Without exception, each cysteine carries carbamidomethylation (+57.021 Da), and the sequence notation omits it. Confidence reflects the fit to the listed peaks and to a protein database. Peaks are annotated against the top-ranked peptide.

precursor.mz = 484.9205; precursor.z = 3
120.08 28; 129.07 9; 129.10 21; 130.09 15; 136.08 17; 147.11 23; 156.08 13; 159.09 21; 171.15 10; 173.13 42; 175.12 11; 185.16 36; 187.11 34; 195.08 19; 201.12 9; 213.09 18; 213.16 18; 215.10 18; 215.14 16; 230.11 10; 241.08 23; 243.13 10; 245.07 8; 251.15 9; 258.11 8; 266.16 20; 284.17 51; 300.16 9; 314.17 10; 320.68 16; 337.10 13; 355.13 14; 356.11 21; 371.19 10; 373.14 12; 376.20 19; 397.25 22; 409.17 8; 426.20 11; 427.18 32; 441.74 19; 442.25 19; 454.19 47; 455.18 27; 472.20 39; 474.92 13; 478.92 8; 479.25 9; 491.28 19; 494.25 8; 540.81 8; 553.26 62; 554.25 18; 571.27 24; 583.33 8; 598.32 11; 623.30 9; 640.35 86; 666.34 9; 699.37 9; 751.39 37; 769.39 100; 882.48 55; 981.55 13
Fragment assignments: 147.11 is y1, 284.17 is y2, 397.25 is y3, 583.33 is y4, 640.35 is y5, 320.68 is y5^2, 769.39 is y6, 882.48 is y7, 441.74 is y7^2, 981.55 is y8, 491.28 is y8^2, 540.81 is y9^2, 598.32 is y10^2, 258.11 is b2, 373.14 is b3, 472.20 is b4, 571.27 is b5, 129.10 is y1-H2O, 130.09 is y1-NH3, 266.16 is y2-H2O, 751.39 is y6-H2O, 376.20 is y6-H2O^2, 241.08 is b2-NH3, 355.13 is b3-H2O, 356.11 is b3-NH3, 454.19 is b4-H2O, 455.18 is b4-NH3, 553.26 is b5-H2O, 554.25 is b5-NH3, 666.34 is b6-H2O, 230.11 is a2, 478.92 is parent-H2O^3, 479.25 is parent-NH3^3, 185.16 is VI-CO internal, 187.11 is DV-CO internal, 213.16 is VI internal, 215.10 is DV internal, 215.14 is IE-CO internal, 243.13 is IE internal, 245.07 is ED internal, 251.15 is LH internal, 300.16 is IEG internal, 314.17 is DVV internal, 494.25 is GWLH internal, 159.09 is imm(W), 442.25 is y7^2 isotope
Top hit: QEDVVIEGWLHK - very strong
Mods: none
Elemental formula: C66H101N17O20
Calculated monoisotopic mass: 1451.7409 Da
Mass error: -0.8 ppm
Bonds covered: 10 of 11
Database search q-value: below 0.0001
Protein match: Serine/threonine-protein kinase akt-1 (akt-1, Q17941)
Protein positions: 13-24
Observed mass: 1451.740 Da

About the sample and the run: Sampled organism(s): Caenorhabditis elegans. Experimental condition: material: embryos; treatment: heat stress (26 °C); extract: GFP-Trap immunoprecipitation. Digestion protease: trypsin. Which instrument and fragmentation? Orbitrap Exploris 480 and HCD.